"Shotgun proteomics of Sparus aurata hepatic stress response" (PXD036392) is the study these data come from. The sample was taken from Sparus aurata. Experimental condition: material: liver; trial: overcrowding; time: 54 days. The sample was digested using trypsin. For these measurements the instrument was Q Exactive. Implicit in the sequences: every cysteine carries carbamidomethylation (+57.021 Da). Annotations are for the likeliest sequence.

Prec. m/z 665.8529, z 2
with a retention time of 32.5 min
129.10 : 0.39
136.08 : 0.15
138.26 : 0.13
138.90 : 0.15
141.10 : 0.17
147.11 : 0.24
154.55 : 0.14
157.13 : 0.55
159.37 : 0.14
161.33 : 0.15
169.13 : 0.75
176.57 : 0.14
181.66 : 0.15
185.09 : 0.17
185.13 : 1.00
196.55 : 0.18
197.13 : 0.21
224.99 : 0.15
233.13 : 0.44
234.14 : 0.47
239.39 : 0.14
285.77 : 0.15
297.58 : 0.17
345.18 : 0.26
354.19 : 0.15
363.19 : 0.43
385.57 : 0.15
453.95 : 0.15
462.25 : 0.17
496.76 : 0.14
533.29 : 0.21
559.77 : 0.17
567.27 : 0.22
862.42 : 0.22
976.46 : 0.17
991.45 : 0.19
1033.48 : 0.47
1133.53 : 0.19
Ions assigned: y1 +K (147.11), y2 +S (234.14), y3 +E (363.19), y4 +V (462.25), y5 +A (533.29), y8 +NSQ (862.42), y9 +N (976.46), y10 +G (1033.48), b2 +LA (185.13), y1-H2O (129.10), y3-H2O (345.18), a2 (157.13)
Candidate: LALGNNSQAVESK (prob. 0.99)
Chemical formula: C55H95N17O21
Monoisotopic mass: 1329.6888 Da
Matched intensity: 48%
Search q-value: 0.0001
From protein: RAB11 binding and LisH domain, coiled-coil and HEAT repeat containing (RELCH, A0A671VVC9)
Taxon: Sparus aurata
Order not fixed by the main ion series: L1-A2, N6-Q8